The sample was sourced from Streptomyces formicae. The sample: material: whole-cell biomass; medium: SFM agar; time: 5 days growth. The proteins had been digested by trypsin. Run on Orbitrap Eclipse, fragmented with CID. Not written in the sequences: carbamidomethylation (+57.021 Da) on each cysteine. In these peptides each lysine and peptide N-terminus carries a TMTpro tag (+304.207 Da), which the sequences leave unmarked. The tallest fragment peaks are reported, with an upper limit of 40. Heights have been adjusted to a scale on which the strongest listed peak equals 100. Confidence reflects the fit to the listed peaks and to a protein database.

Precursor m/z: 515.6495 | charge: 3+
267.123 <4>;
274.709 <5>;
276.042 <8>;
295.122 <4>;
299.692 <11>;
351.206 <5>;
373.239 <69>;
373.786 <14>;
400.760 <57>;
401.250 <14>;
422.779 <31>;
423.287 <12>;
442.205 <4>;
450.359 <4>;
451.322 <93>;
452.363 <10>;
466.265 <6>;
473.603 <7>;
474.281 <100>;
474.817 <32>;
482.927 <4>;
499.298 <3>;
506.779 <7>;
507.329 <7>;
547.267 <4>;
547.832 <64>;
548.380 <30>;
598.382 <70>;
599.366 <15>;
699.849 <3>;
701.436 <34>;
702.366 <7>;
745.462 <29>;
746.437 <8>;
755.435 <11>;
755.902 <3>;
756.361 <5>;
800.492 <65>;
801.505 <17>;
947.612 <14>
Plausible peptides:
1. AEPVVFFK, high, 95%
Precursor mass error: +0.5 ppm; Explained intensity: 48%; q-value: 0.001; Taxon: Streptomyces formicae; Specificity: one end was not made by the enzyme
Explained peaks:
267.123 <4> <?>;
274.709 <5> <?>;
276.042 <8> <?>;
295.122 <4> <?>;
299.692 <11> <y2++>;
351.206 <5> <?>;
373.239 <69> <y3++>;
373.786 <14> <?>;
400.760 <57> <?>;
401.250 <14> <?>;
422.779 <31> <y4++>;
423.287 <12> <y4++ 13C>;
442.205 <4> <?>;
450.359 <4> <?>;
451.322 <93> <y1>;
452.363 <10> <?>;
466.265 <6> <?>;
473.603 <7> <?>;
474.281 <100> <?>;
474.817 <32> <?>;
482.927 <4> <?>;
499.298 <3> <?>;
506.779 <7> <?>;
507.329 <7> <?>;
547.267 <4> <?>;
547.832 <64> <?>;
548.380 <30> <?>;
598.382 <70> <y2>;
599.366 <15> <?>;
699.849 <3> <?>;
701.436 <34> <b4>;
702.366 <7> <?>;
745.462 <29> <y3>;
746.437 <8> <?>;
755.435 <11> <?>;
755.902 <3> <?>;
756.361 <5> <?>;
800.492 <65> <b5>;
801.505 <17> <b5 13C>;
947.612 <14> <?>